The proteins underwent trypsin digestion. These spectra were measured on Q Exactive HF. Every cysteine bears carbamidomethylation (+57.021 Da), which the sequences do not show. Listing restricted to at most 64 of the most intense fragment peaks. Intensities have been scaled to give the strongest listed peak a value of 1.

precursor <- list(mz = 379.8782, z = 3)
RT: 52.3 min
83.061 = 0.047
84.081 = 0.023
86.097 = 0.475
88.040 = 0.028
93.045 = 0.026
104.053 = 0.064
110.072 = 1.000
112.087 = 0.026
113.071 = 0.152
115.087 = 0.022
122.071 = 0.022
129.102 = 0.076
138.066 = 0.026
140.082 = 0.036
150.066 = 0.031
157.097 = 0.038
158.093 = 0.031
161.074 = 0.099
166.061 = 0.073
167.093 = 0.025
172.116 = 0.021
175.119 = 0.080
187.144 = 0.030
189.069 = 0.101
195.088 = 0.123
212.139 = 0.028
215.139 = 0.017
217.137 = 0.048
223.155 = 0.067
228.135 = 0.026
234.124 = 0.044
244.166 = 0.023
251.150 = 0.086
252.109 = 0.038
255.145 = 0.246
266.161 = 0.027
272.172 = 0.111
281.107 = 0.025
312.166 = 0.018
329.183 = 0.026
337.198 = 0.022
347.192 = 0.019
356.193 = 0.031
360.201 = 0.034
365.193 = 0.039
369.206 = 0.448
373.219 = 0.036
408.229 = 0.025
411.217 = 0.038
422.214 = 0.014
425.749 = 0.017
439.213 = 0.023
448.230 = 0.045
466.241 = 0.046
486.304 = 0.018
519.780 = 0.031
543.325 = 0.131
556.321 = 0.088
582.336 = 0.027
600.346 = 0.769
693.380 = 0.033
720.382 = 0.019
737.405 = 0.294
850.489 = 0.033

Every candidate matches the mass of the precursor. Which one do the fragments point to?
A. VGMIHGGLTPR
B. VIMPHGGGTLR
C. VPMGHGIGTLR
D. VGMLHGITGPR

Option A, VGMIHGGLTPR. Per candidate, the matched b and y ions number 12 for A, 2 for B, 2 for C and 10 for D.

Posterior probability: 0.99
Assignments:
y1 +R 175.119
y2 +P 272.172
y3 +T 373.219
y4 +L 486.304
y5 +G 543.325
y6 +G 600.346
y7 +H 737.405
y7^2 369.206
y8 +I 850.489
y8^2 425.749
y10^2 +GM 519.780
b2 +VG 157.097
y1-NH3 158.093
y2-NH3 255.145
y3-NH3 356.193
y6-H2O 582.336
y7-NH3 720.382
y7-H2O^2 360.201
a2 129.102
int(GM-CO) 161.074
int(HG-CO) 167.093
int(LT-CO) 187.144
int(GM) 189.069
int(HG) 195.088
int(LT) 215.139
int(IH-CO) 223.155
int(GGL) 228.135
int(IH) 251.150
int(HGG) 252.109
int(GGLT) 329.183
int(IHGG) 365.193
int(GMIH) 439.213
imm L/I 86.097
imm M 104.053
imm H 110.072
imm R-NH3 112.087